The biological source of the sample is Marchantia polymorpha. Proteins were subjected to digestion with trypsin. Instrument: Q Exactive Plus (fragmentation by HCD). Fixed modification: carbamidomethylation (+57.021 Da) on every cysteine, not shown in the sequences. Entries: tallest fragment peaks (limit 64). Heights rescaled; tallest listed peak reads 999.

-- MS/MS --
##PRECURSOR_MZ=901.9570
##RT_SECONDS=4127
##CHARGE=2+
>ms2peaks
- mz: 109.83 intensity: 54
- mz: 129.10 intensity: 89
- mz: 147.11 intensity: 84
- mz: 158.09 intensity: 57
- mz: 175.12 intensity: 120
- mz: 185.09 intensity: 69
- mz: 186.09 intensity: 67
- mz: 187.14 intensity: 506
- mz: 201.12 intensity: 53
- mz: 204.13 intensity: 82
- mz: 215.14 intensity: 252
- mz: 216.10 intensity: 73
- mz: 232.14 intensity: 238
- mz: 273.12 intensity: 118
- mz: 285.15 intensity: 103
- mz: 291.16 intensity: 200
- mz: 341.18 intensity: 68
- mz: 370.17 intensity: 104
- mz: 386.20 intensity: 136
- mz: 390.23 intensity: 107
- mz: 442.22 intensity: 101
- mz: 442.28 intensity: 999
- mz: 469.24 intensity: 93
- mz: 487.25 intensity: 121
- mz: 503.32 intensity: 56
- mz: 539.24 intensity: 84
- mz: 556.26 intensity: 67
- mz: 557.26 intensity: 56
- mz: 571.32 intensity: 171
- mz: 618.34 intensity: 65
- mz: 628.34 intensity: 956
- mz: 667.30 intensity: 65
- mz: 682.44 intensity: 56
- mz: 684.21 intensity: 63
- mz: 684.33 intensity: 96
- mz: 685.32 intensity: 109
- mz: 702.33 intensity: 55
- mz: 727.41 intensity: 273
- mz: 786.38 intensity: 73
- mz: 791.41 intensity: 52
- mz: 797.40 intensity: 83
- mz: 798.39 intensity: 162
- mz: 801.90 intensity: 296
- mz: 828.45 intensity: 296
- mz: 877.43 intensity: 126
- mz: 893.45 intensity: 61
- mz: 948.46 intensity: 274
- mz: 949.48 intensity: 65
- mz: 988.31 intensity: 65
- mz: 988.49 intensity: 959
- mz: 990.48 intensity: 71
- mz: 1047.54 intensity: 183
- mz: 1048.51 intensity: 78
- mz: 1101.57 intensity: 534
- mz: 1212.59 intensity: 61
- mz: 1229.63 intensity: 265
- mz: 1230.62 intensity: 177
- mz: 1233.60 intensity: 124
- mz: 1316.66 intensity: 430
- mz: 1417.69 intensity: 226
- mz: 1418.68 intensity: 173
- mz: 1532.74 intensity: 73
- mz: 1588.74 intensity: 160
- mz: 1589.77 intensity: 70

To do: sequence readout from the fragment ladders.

The precursor's neutral mass is 1801.899 Da, given m/z 901.9570 and charge 2+.

y-ion ladder, read starting at the C-terminus, from H2O plus a proton (19.018):
y1 175.12: +156.10 = R
y2 232.14: +57.02 = G
y4 442.28: +210.14 = a gap that fits L/I + P (order open)
y5 571.32: +129.04 = E
y6 628.34: +57.02 = G
y7 727.41: +99.07 = V
y8 828.45: +101.04 = T
y9 988.49: +160.04 = C(+57.02)
y10 1101.57: +113.08 = L/I
y11 1229.63: +128.06 = Q
y12 1316.66: +87.03 = S
y13 1417.69: +101.03 = T
Last y ion to MH+: 385.22 = a gap that this step does not resolve

b ladder (N-terminus first), start = proton (1.007):
b2 215.14: +214.13 = a gap that fits L/I + T (order open)
b4 386.20: +171.06 = a gap that fits G + N (order open)
b5 487.25: +101.05 = T
b7 702.33: +215.08 = a gap that fits N + T, or Q + S (order open)

Partial sequence: [214.13][171.06]TSQLCTVGE[210.14]GR. I and L are not distinguished.

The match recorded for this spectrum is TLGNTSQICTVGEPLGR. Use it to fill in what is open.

214.13 = TL (calculated 214.132)
171.06 = GN (calculated 171.064)
210.14 = PL (calculated 210.137)
Its calculated mass is 1801.899 Da, and the precursor gives 1801.899.

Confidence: secure, 99%
Ion assignments: 442.28 = y4, 988.49 = y9, 628.34 = y6, 1101.57 = y10, 187.14 = a2, 1316.66 = y12, 828.45 = y8, 727.41 = y7, 1229.63 = y11, 215.14 = b2, 232.14 = y2, 1417.69 = y13, 571.32 = y5, 798.39 = b8-NH3, 386.20 = b4, 487.25 = b5, 175.12 = y1, 273.12 = GNT internal, 685.32 = b7-NH3, 285.15 = LGN internal, 684.33 = b7-H2O, 469.24 = b5-H2O, 797.40 = b8-H2O, 786.38 = y15-NH3++, 216.10 = NT internal, 556.26 = b6-H2O, 893.45 = precursor-NH3++, 1212.59 = y11-NH3, 158.09 = y1-NH3, 557.26 = b6-NH3, 702.33 = b7, 201.12 = TV internal